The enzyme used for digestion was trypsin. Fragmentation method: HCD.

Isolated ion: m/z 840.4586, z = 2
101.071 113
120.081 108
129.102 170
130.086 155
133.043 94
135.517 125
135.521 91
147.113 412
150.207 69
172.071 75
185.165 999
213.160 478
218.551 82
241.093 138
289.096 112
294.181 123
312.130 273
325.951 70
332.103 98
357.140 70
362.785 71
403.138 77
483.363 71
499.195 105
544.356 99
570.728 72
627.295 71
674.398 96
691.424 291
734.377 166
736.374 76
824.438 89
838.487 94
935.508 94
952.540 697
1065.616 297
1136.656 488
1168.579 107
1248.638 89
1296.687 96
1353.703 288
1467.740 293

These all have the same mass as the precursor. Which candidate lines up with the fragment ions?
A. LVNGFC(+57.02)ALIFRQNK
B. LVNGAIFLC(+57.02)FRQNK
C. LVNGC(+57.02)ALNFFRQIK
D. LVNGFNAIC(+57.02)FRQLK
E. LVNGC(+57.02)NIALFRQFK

LVNGC(+57.02)ALNFFRQIK (C). Matching b and y ions: 6 for A, 6 for B, 12 for C, 8 for D and 9 for E.

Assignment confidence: confident
Assigned peaks:
101.07	imm Q
120.08	imm F
129.10	y1-H2O
130.09	y1-NH3
133.04	imm C(cam)
147.11	y1
172.07	int. NG
185.17	a2
213.16	b2
289.10	int. GC(+57.02)A
332.10	int. NGC(+57.02)
403.14	int. NGC(+57.02)A
544.36	y4
674.40	y5-NH3
691.42	y5
734.38	y12(2+)
838.49	y6
935.51	y7-NH3
952.54	y7
1065.62	y8
1136.66	y9
1296.69	y10
1353.70	y11
1467.74	y12